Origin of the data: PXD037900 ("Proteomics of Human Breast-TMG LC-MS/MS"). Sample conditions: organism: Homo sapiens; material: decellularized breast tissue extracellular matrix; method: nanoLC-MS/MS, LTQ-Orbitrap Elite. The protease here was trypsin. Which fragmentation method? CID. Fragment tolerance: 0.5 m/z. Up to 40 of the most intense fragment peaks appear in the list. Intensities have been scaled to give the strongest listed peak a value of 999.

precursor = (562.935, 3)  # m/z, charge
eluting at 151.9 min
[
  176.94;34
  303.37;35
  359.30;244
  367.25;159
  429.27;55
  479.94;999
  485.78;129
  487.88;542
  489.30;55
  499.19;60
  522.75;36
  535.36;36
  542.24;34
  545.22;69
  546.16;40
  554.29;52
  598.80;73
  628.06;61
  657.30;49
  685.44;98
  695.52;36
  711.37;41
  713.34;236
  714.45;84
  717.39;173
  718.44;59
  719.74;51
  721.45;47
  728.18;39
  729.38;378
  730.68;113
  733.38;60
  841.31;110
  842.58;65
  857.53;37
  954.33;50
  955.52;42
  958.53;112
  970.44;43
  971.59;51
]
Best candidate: GEMGP[+15.9949]AGIP[+15.9949]GAP[+15.9949]GLMGAR
P(correct): 0.30
Alternative assignments: something else (prob. 0.70)
Annotation:
y7(2+): 359.30
y10(2+): 479.94
b11(2+): 485.78
y15(2+): 685.44
b8-H2O: 711.37
y7: 717.39
y7+i: 718.44
b16(2+): 721.45
b8: 729.38
y10: 958.53
b11: 970.44